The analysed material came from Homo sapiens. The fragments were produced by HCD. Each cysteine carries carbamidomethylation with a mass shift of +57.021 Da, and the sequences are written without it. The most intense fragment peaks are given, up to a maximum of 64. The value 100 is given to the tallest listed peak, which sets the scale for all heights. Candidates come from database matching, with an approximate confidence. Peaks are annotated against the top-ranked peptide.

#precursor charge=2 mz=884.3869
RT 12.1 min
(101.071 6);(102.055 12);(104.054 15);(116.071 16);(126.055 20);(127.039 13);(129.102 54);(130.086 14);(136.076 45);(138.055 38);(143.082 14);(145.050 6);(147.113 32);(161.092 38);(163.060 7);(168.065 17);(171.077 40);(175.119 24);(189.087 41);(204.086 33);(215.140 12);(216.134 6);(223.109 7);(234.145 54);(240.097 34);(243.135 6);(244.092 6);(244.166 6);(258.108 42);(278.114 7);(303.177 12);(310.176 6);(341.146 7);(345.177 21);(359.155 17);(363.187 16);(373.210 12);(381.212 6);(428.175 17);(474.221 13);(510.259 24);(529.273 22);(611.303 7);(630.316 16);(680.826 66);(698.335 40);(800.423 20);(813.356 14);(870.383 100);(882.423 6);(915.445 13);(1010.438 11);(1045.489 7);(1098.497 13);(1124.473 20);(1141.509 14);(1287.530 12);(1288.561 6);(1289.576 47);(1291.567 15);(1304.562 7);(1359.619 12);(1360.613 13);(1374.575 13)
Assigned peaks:
  147.113 y1 +K
  234.145 y2 +S
  363.187 y3 +E
  510.259 y4 +F
  611.303 y5 +T
  698.335 y6 +S
  813.356 y7 +D
  870.383 y8 +G
  1141.509 y10 +NR[Deamidated]
  189.087 b2 +TS
  129.102 y1-H2O
  130.086 y1-NH3
  216.134 y2-H2O
  345.177 y3-H2O
  1010.438 y9-NH3
  1374.575 y12-NH3
  171.077 b2-H2O
  258.108 b3-H2O
  359.155 b4-H2O
  161.092 a2
  278.114 internal YN
  102.055 immonium E
  136.076 immonium Y
Best hit: TSSTSYNR[Deamidated]GDSTFESK, 99%
Modifications: citrullination on R8 | Molecular formula: C72H110N20O32 | Mass error: -0.1 ppm | Matched intensity: 50% | Observed mass: 1766.759 Da | Stretches of unproven order: T1-S2, S3-Y6, N7-R8